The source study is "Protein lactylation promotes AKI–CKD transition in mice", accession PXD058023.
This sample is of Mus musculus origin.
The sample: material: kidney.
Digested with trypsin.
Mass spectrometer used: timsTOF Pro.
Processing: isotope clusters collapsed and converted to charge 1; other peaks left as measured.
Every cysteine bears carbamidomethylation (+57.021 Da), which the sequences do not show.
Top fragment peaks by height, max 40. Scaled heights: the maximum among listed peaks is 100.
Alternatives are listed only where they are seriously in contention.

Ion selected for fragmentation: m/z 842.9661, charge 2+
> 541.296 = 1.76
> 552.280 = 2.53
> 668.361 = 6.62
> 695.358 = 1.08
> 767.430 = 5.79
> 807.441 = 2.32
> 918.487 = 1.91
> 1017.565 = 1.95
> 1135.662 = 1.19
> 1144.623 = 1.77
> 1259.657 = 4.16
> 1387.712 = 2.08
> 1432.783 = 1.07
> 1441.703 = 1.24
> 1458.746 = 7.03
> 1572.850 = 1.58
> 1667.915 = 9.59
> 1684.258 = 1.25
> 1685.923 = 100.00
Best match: LIAQDYK[hydroxyisobutyryl]VSYSLAK (40%) / none of these (60%)
Measured neutral mass: 1683.918 Da
Annotated peaks: b5 at 541.296 | y6 at 668.361 | y7 at 767.430 | b7 at 918.487 | b8 at 1017.565 | y9 at 1144.623 | y10 at 1259.657 | y11 at 1387.712 | y12-17 at 1441.703 | y12 at 1458.746